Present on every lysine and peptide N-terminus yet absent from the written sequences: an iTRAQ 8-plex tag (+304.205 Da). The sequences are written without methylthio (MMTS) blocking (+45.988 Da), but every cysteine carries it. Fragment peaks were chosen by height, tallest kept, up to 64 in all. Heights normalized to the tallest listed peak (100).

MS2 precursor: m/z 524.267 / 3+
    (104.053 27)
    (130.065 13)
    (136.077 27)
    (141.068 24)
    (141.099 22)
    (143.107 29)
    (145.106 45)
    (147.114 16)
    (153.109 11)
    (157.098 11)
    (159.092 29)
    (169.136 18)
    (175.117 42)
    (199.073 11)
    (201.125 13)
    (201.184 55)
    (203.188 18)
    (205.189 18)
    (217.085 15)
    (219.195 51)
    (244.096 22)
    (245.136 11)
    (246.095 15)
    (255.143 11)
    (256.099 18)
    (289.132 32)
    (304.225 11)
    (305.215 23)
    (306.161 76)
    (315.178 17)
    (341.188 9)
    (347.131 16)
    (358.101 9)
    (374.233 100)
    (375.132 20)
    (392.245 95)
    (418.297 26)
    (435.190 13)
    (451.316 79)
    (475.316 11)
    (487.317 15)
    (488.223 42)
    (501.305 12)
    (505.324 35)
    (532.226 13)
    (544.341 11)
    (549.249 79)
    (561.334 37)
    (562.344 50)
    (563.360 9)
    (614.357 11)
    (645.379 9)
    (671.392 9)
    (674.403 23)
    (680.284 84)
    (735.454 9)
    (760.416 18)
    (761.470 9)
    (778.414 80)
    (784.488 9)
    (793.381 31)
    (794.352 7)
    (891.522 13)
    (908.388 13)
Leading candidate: SLGTDLMNEMR
Certainty: 99%
Other candidates: n/a
Mods: only the fixed ones
Molecular formula: C57[13C]7H111N18[15N]O22S2
Calculated mass: 1569.7798 Da
Cleavages seen: 9 of 10
Source protein: Integrin beta-1 (ITGB1, P05556)
Protein's organism: Homo sapiens
Residues the ladder does not order: N8-E9
Marked peaks: y1 +R 175.117, y2 +M 306.161, y4 +NE 549.249, y5 +M 680.284, y6 +L 793.381, y7 +D 908.388, b1 +S 392.245, b2 +L 505.324, b3 +G 562.344, b5 +TD 778.414, b6 +L 891.522, y2-NH3 289.132, y4-NH3 532.226, b2-H2O 487.317, b3-H2O 544.341, b4-H2O 645.379, b5-H2O 760.416, internal MNE 375.132, imm M 104.053

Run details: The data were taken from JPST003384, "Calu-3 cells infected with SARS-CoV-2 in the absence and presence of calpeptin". Origin (species): Homo sapiens. Experimental condition: strain: Calu-3; material: cells. The digestion used trypsin. Acquisition instrument: TripleTOF 5600.